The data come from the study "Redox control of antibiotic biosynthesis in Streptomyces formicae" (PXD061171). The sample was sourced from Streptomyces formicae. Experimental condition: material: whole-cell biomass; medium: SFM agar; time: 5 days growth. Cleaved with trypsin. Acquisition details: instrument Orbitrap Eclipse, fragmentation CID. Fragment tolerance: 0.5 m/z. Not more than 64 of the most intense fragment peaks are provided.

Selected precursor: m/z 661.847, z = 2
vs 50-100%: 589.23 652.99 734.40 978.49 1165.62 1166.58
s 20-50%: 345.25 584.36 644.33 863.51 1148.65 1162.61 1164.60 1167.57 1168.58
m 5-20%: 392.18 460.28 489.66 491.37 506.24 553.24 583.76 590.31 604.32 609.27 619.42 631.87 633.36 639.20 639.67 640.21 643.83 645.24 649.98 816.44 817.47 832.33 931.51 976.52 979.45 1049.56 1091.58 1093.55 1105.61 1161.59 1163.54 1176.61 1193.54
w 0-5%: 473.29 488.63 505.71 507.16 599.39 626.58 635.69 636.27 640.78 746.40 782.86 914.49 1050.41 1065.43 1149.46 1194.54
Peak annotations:
mz,ion
345.25,y3
392.18,b1
460.28,y4
473.29,b2-H2O
491.37,b2
589.23,y5
590.31,y5 M+1
619.42,b3
652.99,parent-H2O²⁺
734.40,b4
832.33,y7
863.51,b5
914.49,y8-NH3
931.51,y8
978.49,b6
979.45,b6 M+1
1049.56,b7
1050.41,b7 M+1
1148.65,b8
1149.46,b8 M+1
Proposed peptide: [+304.2071]-SVQDEDAVR, probability 99%
Mods: a TMTpro tag on the N-terminus | Molecular formula: C48[13C]7H92N14[15N]2O21 | Calculated monoisotopic mass: 1321.6798 Da | Intensity explained: 50% | Bond coverage: 8 of 8 | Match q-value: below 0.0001 | Neutral mass: 1321.679 Da